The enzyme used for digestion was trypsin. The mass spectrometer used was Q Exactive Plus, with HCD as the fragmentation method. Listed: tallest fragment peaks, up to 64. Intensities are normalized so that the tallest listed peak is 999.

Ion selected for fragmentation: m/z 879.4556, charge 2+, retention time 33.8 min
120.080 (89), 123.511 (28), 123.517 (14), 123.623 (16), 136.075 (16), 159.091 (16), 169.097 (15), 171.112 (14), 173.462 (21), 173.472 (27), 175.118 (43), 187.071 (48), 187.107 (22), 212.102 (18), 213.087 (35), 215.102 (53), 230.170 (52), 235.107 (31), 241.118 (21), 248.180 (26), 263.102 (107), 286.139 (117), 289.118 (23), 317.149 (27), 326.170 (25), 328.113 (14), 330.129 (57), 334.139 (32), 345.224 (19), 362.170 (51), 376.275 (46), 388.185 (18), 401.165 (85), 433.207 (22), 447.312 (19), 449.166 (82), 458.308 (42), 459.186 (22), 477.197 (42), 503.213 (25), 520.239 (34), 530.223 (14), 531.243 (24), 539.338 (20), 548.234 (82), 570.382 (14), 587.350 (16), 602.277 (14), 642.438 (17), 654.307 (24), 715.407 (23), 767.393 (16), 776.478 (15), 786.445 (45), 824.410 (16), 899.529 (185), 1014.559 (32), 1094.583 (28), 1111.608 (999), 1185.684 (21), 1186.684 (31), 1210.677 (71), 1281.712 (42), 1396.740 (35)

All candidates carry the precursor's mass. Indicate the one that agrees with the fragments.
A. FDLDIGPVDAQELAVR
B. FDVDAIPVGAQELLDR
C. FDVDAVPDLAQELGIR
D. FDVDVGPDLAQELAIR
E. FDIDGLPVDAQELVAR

FDVDAVPDLAQELGIR, labeled C. How many b and y ions match? 7 for A, 8 for B, 16 for C, 6 for D and 9 for E.

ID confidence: confident
Identified fragments: y1 (175.118), y3 (345.224), y4 (458.308), y5 (587.350), y6 (715.407), y7 (786.445), y8 (899.529), y9 (1014.559), y10 (1111.608), y11 (1210.677), y12 (1281.712), y13 (1396.740), b2 (263.102), b3 (362.170), b4 (477.197), b5 (548.234), y10-NH3 (1094.583), b4-H2O (459.186), b5-H2O (530.223), a2 (235.107), a5 (520.239), internal AV (171.112), internal DA (187.071), internal DV-CO (187.107), internal PD (213.087), internal DV (215.102), internal VDA (286.139), internal PDL (326.170), internal DVD (330.129), internal DVDA (401.165), internal PDLAQE (654.307), immonium F (120.080)